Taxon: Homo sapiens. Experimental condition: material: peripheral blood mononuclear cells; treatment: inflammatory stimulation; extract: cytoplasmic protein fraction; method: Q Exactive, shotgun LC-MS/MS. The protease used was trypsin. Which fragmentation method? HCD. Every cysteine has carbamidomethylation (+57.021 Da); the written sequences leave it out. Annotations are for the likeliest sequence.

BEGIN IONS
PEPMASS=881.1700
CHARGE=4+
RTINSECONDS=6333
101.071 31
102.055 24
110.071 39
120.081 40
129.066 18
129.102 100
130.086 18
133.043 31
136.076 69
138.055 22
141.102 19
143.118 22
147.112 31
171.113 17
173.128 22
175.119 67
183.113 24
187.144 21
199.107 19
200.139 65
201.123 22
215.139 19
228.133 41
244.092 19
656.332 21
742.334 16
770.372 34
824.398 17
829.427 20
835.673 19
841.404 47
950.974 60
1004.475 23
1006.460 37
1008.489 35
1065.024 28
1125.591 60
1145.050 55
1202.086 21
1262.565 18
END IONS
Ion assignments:
- 175.119: y1 +R
- 656.332: y5
- 770.372: y6 +N
- 841.404: y7 +A
- 1004.475: y8 +Y
- 1262.565: y10 +EE
- 950.974: y16^2
- 1008.489: y17^2 +D
- 1065.024: y18^2 +L
- 1145.050: y19^2 +C
- 228.133: b2 +NL
- 1006.460: b8
- 824.398: y7-NH3
- 200.139: a2
- 244.092: internal NE
- 102.055: imm E
- 110.071: imm H
- 133.043: imm C(cam)
- 136.076: imm Y
Putative peptide: NLNEKDYELLCLDGTRKPVEEYANCHLAR via the M+1 peak (prob. 50%) / NLN[Deamidated]EKDYELLCLDGTRKPVEEYANCHLAR (prob. 35%)
Deamidation and a 13C precursor both add about 1 Da.
Protein: Serotransferrin (TF, P02787) | Organism: Homo sapiens